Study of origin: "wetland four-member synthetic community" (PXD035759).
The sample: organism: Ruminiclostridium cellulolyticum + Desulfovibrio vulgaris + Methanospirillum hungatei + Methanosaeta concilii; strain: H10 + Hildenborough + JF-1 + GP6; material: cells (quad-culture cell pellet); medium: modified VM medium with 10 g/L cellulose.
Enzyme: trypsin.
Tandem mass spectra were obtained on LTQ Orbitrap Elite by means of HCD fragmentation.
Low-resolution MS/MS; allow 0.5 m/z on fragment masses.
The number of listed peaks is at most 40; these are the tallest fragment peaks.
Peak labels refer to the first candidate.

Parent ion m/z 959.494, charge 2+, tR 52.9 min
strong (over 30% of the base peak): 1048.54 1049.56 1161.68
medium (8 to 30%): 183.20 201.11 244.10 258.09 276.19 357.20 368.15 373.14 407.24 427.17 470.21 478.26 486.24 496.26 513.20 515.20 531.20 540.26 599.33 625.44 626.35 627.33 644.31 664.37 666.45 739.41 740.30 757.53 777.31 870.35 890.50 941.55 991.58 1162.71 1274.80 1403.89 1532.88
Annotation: 276.19 [y2]; 407.24 [y3]; 478.26 [y4]; 664.37 [y6]; 777.31 [y7]; 890.50 [y8]; 991.58 [y9]; 496.26 [y9^2]; 1048.54 [y10]; 1161.68 [y11]; 1274.80 [y12]; 1403.89 [y13]; 1532.88 [y14]; 201.11 [b2]; 515.20 [b5]; 644.31 [b6]; 757.53 [b7]; 870.35 [b8]; 258.09 [y2-H2O]; 183.20 [b2-H2O]; 368.15 [b4-H2O]; 626.35 [b6-H2O]; 627.33 [b6-NH3]; 739.41 [b7-H2O]; 740.30 [b7-NH3]; 244.10 [a3]; 1049.56 [y10 13C]; 1162.71 [y11 13C]
Possible peptides:
- ISANEELIGTLIADAMEK (prob. 99%)
Mods: none | Calculated mass: 1916.9765 Da | Matched intensity: 80% | Bonds covered: 13 of 17 | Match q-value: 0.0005 | Measured neutral mass: 1916.973 Da | Cleavage: one end was not made by the enzyme | Order taken from the database: I1-S2, A3-N4, A13-D14, E17-K18